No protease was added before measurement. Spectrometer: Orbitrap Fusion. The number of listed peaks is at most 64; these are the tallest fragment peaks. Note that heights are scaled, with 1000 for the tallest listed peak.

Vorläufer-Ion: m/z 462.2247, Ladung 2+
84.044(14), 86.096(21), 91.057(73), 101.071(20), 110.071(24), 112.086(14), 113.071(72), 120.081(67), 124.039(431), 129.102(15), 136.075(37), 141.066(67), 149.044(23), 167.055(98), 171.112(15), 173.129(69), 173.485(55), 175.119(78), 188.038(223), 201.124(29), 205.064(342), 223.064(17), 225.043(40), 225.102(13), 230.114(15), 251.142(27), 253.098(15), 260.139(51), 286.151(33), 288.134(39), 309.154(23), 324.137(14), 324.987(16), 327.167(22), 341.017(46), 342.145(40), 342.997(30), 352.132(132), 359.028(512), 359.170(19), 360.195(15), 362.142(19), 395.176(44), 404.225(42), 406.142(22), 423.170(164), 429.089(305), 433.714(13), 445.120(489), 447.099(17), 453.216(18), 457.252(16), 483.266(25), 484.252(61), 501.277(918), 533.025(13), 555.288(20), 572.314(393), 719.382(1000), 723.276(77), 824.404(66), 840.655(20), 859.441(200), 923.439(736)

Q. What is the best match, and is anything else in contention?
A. GM(+15.99)FAPTQR
Confidence: very high, 99%
Not ruled out: -

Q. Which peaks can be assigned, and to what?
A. 84.044 [imm Q-17], 101.071 [imm Q], 112.086 [imm R-17], 120.081 [imm F], 141.066 [b2-64], 175.119 [y1], 205.064 [b2], 230.114 [internal TQ], 251.142 [y4(2+)], 286.151 [y2-17], 288.134 [b3-64], 309.154 [internal PTQ-18], 324.137 [a3], 327.167 [internal PTQ], 352.132 [b3], 359.170 [b4-64], 360.195 [y6(2+)], 395.176 [a4], 404.225 [y3], 423.170 [b4], 433.714 [y7(2+)], 453.216 [precursor-18(2+)], 483.266 [y4-18], 484.252 [y4-17], 501.277 [y4], 555.288 [y5-17], 572.314 [y5], 719.382 [y6], 923.439 [precursor]